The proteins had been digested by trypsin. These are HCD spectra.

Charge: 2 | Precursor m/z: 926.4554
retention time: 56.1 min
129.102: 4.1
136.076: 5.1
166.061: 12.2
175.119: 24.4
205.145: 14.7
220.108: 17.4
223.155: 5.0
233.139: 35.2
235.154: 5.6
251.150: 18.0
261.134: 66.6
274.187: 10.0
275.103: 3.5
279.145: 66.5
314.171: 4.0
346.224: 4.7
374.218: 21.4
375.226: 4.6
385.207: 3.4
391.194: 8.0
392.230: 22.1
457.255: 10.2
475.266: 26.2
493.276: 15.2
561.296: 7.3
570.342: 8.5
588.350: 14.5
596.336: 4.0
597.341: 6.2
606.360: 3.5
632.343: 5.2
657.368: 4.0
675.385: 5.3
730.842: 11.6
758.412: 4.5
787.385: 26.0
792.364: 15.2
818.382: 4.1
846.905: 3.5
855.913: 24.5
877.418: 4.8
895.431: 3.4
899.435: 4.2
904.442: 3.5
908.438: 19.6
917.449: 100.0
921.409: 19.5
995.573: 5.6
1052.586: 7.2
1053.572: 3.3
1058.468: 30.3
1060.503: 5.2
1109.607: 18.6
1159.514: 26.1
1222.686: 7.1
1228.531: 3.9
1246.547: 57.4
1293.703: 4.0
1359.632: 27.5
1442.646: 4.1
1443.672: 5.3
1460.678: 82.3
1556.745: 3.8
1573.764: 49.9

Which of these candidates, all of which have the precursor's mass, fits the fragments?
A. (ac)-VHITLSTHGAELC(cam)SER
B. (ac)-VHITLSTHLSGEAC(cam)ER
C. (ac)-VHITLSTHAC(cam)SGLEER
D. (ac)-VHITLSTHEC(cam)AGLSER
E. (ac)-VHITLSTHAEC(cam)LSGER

The answer is D. Matched b and y fragment ions: 16 for A, 15 for B, 15 for C, 18 for D and 16 for E.

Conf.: 0.85
Annotated peaks: 175.119 y1; 251.150 a2; 261.134 b2-H2O; 279.145 b2; 374.218 b3-H2O; 391.194 y3; 392.230 b3; 475.266 b4-H2O; 493.276 b4; 561.296 y5; 588.350 b5-H2O; 606.360 b5; 675.385 b6-H2O; 730.842 y13++; 787.385 y14++; 792.364 y7; 846.905 y15-H2O++; 855.913 y15++; 917.449 prec-H2O++; 921.409 y8; 1058.468 y9; 1159.514 y10; 1228.531 y11-H2O; 1246.547 y11; 1359.632 y12; 1460.678 y13; 1556.745 y14-NH3; 1573.764 y14